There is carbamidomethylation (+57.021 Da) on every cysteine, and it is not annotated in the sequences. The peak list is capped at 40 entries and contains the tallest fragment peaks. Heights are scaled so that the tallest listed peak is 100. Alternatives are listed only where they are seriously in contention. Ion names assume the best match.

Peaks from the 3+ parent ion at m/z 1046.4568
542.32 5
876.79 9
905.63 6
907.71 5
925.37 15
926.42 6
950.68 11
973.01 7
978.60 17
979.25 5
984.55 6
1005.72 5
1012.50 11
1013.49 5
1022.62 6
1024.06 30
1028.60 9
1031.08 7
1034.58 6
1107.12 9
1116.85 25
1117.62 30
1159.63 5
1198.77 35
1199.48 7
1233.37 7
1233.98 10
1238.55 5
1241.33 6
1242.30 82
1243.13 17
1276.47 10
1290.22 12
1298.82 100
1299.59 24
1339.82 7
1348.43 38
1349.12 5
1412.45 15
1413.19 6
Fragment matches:
- 925.37: y8+
- 1012.50: y9+
- 1159.63: y10+
- 876.79: y15++
- 950.68: y16++
- 1024.06: y17++
- 1116.85: y18++
- 1198.77: y19++
- 1242.30: y20++
- 1298.82: y21++
- 1348.43: y22++
- 1412.45: y23++
- 984.55: y24+++
- 542.32: b5+
- 905.63: b8+
- 1238.55: b10+
- 1107.12: b18++
- 978.60: y24-H2O+++
- 926.42: y8+ isotope
- 1013.49: y9+ isotope
Leading candidate: GEQQVLSYWFFNNNHNFSPGGTCYDR [very likely]
Modified residues: only the fixed ones
Monoisotopic mass: 3136.3522 Da
Backbone bonds with an ion: 13 of 25
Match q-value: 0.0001
Organism: Magallana gigas
Precursor neutral mass: 3136.349 Da
Order not fixed by the main ion series: G1-E2, N12-N16, P19-R26

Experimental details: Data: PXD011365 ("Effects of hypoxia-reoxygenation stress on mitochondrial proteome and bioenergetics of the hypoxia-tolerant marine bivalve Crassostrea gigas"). This sample is of Magallana gigas origin. enzyme=trypsin. Fragment masses are of low resolution, good to about 0.5 m/z.